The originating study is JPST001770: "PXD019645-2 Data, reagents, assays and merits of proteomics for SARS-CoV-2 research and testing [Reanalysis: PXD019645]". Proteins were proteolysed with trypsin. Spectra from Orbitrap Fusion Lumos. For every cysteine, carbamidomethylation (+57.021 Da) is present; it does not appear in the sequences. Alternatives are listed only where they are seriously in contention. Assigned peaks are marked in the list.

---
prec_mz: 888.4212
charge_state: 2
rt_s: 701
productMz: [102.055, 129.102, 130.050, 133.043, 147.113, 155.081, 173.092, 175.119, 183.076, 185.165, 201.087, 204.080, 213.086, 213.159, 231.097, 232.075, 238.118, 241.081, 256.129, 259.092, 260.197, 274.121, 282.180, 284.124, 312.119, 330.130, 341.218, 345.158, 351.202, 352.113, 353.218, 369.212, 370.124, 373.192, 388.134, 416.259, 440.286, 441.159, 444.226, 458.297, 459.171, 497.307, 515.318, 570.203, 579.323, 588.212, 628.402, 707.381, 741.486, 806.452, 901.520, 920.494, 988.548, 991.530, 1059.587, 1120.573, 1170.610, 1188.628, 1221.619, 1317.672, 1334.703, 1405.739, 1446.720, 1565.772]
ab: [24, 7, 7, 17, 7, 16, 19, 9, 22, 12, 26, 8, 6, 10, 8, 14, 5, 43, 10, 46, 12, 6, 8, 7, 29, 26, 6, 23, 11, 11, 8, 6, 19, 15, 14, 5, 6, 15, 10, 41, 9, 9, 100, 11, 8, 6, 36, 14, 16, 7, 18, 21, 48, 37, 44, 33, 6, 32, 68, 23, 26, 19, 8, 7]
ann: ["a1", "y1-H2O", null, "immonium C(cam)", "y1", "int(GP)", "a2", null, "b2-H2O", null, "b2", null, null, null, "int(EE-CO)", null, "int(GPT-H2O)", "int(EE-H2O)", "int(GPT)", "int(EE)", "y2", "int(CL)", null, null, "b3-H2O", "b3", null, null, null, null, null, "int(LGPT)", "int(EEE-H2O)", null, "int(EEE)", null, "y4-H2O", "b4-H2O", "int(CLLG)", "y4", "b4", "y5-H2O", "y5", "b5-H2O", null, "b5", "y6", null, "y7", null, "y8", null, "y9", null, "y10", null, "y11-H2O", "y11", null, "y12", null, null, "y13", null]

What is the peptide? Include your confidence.
* EAEEEEASCLLGPTLK 99%

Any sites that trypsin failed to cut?
No, none.

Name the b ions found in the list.
b2, b3, b4 and b5.

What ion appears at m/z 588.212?
The peak at m/z 588.212 is the ion b5, which here means the first 5 residues (EAEEE), charge 1+.

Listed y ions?
y1, y2, y4, y5, y6, y7, y8, y9, y10, y11, y12 and y13.